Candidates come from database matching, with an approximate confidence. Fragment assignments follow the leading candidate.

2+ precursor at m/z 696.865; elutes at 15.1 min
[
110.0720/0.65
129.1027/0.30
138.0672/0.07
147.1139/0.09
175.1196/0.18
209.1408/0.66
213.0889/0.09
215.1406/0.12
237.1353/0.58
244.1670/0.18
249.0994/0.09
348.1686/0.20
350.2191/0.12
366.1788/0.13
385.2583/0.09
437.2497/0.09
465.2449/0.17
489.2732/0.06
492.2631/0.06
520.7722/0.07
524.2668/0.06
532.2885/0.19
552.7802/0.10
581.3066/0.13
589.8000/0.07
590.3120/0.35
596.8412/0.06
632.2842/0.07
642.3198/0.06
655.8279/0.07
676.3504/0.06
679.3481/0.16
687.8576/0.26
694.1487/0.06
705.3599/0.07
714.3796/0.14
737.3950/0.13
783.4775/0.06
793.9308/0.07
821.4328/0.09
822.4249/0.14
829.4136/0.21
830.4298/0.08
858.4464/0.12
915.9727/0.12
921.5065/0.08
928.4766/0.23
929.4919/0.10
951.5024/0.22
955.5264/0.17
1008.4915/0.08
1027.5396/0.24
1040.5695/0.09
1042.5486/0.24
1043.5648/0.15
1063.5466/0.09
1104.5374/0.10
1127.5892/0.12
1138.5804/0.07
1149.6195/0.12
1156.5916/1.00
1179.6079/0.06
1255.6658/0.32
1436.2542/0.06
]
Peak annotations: {"175.12": "y1", "385.26": "y3", "714.38": "y6", "829.41": "y7", "928.48": "y8", "1027.54": "y9", "1156.59": "y10", "1255.67": "y11", "237.14": "b2", "366.18": "b3", "465.24": "b4", "679.35": "b6", "1138.58": "y10-H2O", "348.17": "b3-H2O", "209.14": "a2", "687.86": "prec-H2O²⁺", "110.07": "imm(H)"}
Best hit: HVEVVDEAEPLR
Probability: 0.99
Matched intensity: 51%; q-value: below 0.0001; Neutral mass: 1391.715 Da; Order not fixed by the main ion series: E7-E9, P10-L11
Likely also present: LVHSGDTSPLLPR (2+, m/z 696.39): b3 350.22, b4 437.25, y7 783.48, y9 955.53

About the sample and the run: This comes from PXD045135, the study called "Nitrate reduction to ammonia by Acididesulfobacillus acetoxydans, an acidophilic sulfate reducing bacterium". Organism of origin: Acididesulfobacillus acetoxydans. Acididesulfobacillus acetoxydans, an acidophilic sulfate reducer, was grown with nitrate or sulfate as electron acceptor to find enzymes of dissimilatory nitrate reduction to ammonium. Comparative proteomics of four biological replicates per condition was performed. Recorded for this sample: strain: DSM 29876; material: cells; medium: anoxic basal medium with glycerol and yeast extract; time: mid-exponential phase; treatment: nitrate as electron acceptor (20 mM nitrate). The protein sample was treated with trypsin for digestion. Precursors were fragmented using HCD; instrument: Orbitrap Exploris 480.